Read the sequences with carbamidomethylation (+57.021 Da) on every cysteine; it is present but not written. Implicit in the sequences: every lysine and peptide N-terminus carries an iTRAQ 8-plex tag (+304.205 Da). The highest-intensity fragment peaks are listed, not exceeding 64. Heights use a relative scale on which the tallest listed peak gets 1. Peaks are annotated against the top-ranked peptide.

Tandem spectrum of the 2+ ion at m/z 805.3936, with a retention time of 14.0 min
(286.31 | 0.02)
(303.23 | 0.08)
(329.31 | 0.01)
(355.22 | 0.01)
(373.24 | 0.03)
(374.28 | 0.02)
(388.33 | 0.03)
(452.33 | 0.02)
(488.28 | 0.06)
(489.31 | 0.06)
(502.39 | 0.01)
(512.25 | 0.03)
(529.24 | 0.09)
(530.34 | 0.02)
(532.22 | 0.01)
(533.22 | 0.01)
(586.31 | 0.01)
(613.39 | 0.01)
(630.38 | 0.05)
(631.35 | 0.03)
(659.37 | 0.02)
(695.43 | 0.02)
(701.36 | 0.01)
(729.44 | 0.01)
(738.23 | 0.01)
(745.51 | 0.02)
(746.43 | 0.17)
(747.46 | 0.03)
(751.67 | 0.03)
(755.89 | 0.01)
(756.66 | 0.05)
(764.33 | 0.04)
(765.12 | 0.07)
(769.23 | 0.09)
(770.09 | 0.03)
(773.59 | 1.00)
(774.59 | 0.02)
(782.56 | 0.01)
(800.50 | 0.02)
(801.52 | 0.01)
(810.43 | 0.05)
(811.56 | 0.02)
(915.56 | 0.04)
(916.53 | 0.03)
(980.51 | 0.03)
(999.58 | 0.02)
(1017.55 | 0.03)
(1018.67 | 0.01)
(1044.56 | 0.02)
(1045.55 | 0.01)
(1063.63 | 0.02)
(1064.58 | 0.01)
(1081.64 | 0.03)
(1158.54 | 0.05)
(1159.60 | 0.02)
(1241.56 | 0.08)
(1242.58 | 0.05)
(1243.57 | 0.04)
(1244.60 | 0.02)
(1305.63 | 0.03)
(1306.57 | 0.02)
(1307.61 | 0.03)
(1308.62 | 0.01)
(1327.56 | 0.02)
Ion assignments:
303.23  y2
529.24  y4
630.38  y5
915.56  y8
1158.54  y10
452.33  b1
810.43  b4
980.51  b6
1081.64  b7
1307.61  b9
512.25  y4-NH3
1063.63  b7-H2O
530.34  y4 isotope
631.35  y5 isotope
811.56  b4 isotope
1159.60  y10 isotope
1308.62  b9 isotope
Likeliest peptide: M(ox)NEDGLTPEQR
Assignment confidence: 0.99
Next best: nothing close
Mods: oxidation on M1
Theoretical neutral mass: 1608.7720 Da
Error: +0.4 ppm
Matched intensity: 21%
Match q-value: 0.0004
From protein: Visinin-like protein 1 (Vsnl1, P62762)
Location: 140-150
Measured neutral mass: 1608.773 Da
Residues whose order the peaks leave open: N2-E3, G5-L6, P8-E9, Q10-R11

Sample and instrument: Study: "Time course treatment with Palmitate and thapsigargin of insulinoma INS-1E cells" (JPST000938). Sample source (organism): Rattus rattus. Sample details: material: INS-1E insulinoma cells; strain: INS-1E. Proteins were proteolysed with trypsin. Mass spectrometer: LTQ Orbitrap Velos. Fragmentation method: CID. Expect fragment mass errors of up to 0.5 m/z.